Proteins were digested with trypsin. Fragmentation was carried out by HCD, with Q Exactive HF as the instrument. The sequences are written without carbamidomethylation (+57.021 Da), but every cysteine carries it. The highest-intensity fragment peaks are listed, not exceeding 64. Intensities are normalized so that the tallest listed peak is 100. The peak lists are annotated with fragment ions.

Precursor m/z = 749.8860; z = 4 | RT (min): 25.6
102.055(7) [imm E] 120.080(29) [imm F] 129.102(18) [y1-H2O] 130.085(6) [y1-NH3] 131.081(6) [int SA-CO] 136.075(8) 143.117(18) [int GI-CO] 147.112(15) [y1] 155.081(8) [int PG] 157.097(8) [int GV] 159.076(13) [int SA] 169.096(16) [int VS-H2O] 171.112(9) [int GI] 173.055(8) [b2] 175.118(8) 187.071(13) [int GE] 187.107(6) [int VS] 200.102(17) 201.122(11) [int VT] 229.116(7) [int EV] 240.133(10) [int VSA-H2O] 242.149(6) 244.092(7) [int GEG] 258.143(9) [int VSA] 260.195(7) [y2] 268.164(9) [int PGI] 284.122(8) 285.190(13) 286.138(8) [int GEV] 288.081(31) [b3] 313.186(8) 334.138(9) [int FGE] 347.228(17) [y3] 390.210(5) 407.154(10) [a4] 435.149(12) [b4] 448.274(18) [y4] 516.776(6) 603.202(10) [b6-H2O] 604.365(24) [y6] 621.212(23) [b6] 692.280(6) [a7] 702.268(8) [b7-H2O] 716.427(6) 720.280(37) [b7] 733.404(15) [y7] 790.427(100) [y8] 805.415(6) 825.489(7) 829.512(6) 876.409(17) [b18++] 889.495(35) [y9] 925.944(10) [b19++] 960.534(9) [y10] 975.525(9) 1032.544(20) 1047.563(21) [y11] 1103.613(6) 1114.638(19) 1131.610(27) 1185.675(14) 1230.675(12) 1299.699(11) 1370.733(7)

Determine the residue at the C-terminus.
The residue is lysine (K).

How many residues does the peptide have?
Residue count: 31.

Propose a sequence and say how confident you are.
N(deam)GDFGEVPGITLGHEGIGVVSAVGEGVTSLK
Probability correct: 98%